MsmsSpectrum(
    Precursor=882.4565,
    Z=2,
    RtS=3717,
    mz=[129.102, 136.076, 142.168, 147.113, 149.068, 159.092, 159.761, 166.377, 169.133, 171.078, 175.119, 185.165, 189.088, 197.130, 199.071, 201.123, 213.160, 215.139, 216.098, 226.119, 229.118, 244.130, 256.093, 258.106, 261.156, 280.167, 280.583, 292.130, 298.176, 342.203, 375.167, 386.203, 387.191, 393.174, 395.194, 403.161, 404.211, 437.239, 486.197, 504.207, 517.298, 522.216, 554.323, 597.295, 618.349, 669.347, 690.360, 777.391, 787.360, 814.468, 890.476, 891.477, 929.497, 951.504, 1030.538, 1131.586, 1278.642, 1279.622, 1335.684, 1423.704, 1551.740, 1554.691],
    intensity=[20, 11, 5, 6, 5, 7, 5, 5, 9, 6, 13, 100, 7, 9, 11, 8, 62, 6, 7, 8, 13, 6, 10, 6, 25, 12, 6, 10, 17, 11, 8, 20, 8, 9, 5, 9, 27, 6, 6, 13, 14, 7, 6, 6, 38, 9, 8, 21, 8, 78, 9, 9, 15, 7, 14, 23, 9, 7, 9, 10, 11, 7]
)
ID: LVESGFTTDPVTIE[+14.0157]NK
Assignment confidence: probable
Modified residues: methylation on E14
Molecular formula: C78H126N18O28
Calculated monoisotopic mass: 1762.8989 Da
Intensity explained: 69%
Cleavages seen: 13 of 15
Observed mass: 1762.898 Da
Stretches of unproven order: L1-V2, P10-V11
Fragment annotation:
mz,ion
185.17,a2
814.47,y7
213.16,b2
618.35,y5
404.21,y3
261.16,y2
1131.59,y10
129.10,y1-H2O
386.20,y3-H2O
298.18,internal PVT
929.50,y8
1030.54,y9
517.30,y4
229.12,internal VE
280.17,internal PVT-H2O
342.20,b3
1551.74,y14
292.13,internal SGF
169.13,internal PV-CO
197.13,internal PV
393.17,internal SGFT
1335.68,y12
1278.64,y11
201.12,internal VT
387.19,y3-NH3
215.14,internal TI
147.11,y1
244.13,y2-NH3
258.11,internal E[+14.0157]N

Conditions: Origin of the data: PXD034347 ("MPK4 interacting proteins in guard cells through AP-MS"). Sample source (organism): Arabidopsis thaliana. The study identifies proteins that associate with MPK4 in Arabidopsis guard cells by anti-FLAG affinity purification followed by mass spectrometry. A bait-line immunoprecipitate is compared with a wild-type control immunoprecipitate from guard-cell-enriched epidermal peels. Candidate interactors were then tested by yeast two-hybrid. 500 epidermal peels ground in buffer; anti-FLAG bead immunoprecipitation with 3xFLAG peptide elution; SDS-PAGE, in-gel trypsin digestion, ZipTip desalting; nanoLC C18 (180 min gradient) on Q Exactive Plus, DDA top10 HCD. Sample conditions: treatment: bait: anti-FLAG immunoprecipitation; extract: anti-FLAG immunoprecipitate. enzyme=trypsin. Acquired with HCD fragmentation.